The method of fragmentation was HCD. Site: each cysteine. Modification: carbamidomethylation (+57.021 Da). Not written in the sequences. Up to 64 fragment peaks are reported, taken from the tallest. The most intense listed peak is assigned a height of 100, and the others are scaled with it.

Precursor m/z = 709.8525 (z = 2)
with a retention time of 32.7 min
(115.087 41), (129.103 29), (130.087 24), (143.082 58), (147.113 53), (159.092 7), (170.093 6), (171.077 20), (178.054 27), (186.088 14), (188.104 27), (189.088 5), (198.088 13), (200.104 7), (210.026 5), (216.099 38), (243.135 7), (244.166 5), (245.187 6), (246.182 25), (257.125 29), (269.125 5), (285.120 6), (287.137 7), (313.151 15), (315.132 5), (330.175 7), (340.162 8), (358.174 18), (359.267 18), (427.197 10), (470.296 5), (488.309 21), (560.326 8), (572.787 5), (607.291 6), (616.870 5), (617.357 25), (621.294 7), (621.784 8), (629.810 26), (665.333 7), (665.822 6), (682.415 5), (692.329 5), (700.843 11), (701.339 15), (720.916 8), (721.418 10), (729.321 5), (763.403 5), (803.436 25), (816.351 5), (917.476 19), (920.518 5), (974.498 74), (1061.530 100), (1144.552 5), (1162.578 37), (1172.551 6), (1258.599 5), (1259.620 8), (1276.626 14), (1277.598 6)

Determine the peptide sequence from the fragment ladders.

Taking the precursor at m/z 709.8525 with its charge of 2+, we get a neutral mass of 1417.690 Da.

y series | from C-terminus | start H2O + H+ (19.018):
y1 147.113: +128.095 = K
y2 246.182: +99.069 = V
y3 359.267: +113.085 = L/I
y4 488.309: +129.042 = E
y5 617.357: +129.048 = E
y6 803.436: +186.079 = W
y7 917.476: +114.040 = N
y8 974.498: +57.022 = G
y9 1061.530: +87.032 = S
y10 1162.578: +101.048 = T
y11 1276.626: +114.048 = N
Subtracting the last y ion from MH+: 142.07 = tentatively A + A

b series, N-terminal end first, starting from the mass of a proton (1.007):
b2 143.082: +142.075 = tentatively A + A
b3 257.125: +114.043 = N
b4 358.174: +101.049 = T

What the steps support is [142.075 Da]NTSGNWEELVK; they leave the rest open. I and L are not distinguished.

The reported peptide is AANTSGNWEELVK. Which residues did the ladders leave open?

AA weighs 142.074, for the gap of 142.075.
Whole peptide: calculated 1417.684 Da, measured 1417.690.

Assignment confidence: high, 99%
Marked peaks:
ion	m/z
a2	115.09
y1-H2O	129.10
y1-NH3	130.09
b2	143.08
y1	147.11
imm(W)	159.09
internal TS-H2O	171.08
internal AN	186.09
internal NT-CO	188.10
internal TS	189.09
internal NT-H2O	198.09
internal NT	216.10
internal EL	243.14
y2	246.18
b3	257.13
internal ANT-H2O	269.13
internal ANT	287.14
b4-H2O	340.16
b4	358.17
y3	359.27
b5-H2O	427.20
y4-H2O	470.30
y4	488.31
y10-H2O²⁺	572.79
y5	617.36
y11-H2O²⁺	629.81
y12-H2O²⁺	665.33
y12-NH3²⁺	665.82
prec-H2O²⁺	700.84
prec-NH3²⁺	701.34
y6	803.44
y7	917.48
y8	974.50
y9	1061.53
y10	1162.58
y11	1276.63